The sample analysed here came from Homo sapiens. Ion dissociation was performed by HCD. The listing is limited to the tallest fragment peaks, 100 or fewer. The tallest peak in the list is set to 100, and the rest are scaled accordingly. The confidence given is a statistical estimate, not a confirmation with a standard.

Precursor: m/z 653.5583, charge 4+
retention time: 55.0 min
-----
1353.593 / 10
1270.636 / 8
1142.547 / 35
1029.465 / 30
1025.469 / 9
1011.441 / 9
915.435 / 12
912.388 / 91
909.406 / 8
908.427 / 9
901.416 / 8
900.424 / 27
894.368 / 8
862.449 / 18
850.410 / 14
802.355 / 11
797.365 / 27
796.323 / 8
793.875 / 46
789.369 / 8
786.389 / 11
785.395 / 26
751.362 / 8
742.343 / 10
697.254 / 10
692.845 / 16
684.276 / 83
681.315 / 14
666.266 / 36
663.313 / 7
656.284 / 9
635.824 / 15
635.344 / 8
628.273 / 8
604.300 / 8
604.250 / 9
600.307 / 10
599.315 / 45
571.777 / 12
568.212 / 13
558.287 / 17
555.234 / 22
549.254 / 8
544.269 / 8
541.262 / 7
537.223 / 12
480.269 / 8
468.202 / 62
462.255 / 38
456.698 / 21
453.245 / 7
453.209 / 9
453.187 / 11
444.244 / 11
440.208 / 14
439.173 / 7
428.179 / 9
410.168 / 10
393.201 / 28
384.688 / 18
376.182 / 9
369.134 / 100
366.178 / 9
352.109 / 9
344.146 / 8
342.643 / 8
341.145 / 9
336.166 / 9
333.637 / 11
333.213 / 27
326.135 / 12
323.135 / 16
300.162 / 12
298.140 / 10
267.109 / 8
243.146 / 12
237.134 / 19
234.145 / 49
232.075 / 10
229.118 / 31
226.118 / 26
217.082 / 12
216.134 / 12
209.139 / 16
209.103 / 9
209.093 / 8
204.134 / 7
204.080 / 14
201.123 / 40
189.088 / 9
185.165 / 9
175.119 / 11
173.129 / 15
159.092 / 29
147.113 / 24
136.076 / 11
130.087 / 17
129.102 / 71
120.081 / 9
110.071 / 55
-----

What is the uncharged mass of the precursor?
2610.204 Da, found by subtracting 1.00728 from the m/z and multiplying the difference by 4.

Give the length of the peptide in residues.
It contains 22 residues.

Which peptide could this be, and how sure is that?
1) C(+57.02)AHVSELDLSDNKLEDWHEVSK - 99%

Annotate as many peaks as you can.
110.07 (imm(H)), 129.10 (y1-18), 130.09 (y1-17), 147.11 (y1), 159.09 (imm(W)), 173.13 (internal-LS-28), 189.09 (internal-SE-28), 201.12 (internal-LS), 204.08 (a2), 209.10 (internal-AH), 209.14 (internal-HV-28), 216.13 (y2-18), 217.08 (internal-SE), 229.12 (internal-LD), 232.08 (b2), 234.15 (y2), 237.13 (internal-HV), 243.15 (internal-NK), 267.11 (internal-HE), 300.16 (y5^2), 333.21 (y3), 333.64 (b6-18^2), 342.64 (b6^2), 366.18 (internal-HEV), 369.13 (b3), 384.69 (y6-17^2), 393.20 (y6^2), 439.17 (internal-DWH), 440.21 (a4), 444.24 (y4-18), 453.19 (internal-WHE), 453.21 (internal-HVSE), 456.70 (b8^2), 462.26 (y4), 468.20 (b4), 537.22 (b5-18), 555.23 (b5), 568.21 (internal-EDWH), 571.78 (y9^2), 599.32 (y5), 635.82 (y10^2), 656.28 (a6), 666.27 (b6-18), 684.28 (b6), 692.85 (y11^2), 785.40 (y6), 793.88 (y13^2), 797.37 (b7), 850.41 (y14^2), 900.42 (y7), 912.39 (b8), 1025.47 (b9), 1029.47 (y8), 1142.55 (y9), 1270.64 (y10)

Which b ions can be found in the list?
b2, b3, b4, b5, b6, b7, b8 and b9.

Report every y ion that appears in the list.
y1, y2, y3, y4, y5, y6, y7, y8, y9, y10, y11, y13 and y14.